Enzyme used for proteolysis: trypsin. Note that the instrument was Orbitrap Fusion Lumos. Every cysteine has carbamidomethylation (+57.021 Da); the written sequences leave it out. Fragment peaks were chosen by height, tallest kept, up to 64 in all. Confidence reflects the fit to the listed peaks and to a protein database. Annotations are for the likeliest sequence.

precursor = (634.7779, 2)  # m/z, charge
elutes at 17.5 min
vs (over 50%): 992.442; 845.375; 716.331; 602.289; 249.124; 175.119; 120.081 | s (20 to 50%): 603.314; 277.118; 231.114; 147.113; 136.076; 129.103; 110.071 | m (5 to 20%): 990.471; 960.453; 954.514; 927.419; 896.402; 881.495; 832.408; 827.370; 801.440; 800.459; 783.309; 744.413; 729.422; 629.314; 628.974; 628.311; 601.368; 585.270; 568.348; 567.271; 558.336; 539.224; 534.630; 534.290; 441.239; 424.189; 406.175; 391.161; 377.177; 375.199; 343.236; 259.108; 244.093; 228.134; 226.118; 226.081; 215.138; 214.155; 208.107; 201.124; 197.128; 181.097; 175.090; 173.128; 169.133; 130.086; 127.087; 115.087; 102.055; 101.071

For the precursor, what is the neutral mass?
By the relation M = (m/z − 1.00728) × 2, M is 1267.541 Da.

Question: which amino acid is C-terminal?
Residue: arginine (R).

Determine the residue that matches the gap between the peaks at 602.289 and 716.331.
Delta = 114.042; match: asparagine (N) (residue mass 114.043).

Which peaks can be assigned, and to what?
y1 +R (175.119) | y3 +SD (377.177) | y5 +PQ (602.289) | y6 +N (716.331) | y7 +E (845.375) | y8 +F (992.442) | b2 +EF (277.118) | b3 +F (424.189) | y7-H2O (827.370) | b2-H2O (259.108) | b3-H2O (406.175) | a1 (102.055) | a2 (249.124) | internal-EN-H2O (226.081) | internal-PQ (226.118) | internal-EN (244.093) | internal-FEN (391.161) | Q immonium (101.071) | F immonium (120.081)

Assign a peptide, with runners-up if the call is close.
1. EFFENPQSDR [0.99]

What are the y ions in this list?
y1, y3, y5, y6, y7 and y8.

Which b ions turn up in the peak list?
b2 and b3.

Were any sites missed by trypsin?
No.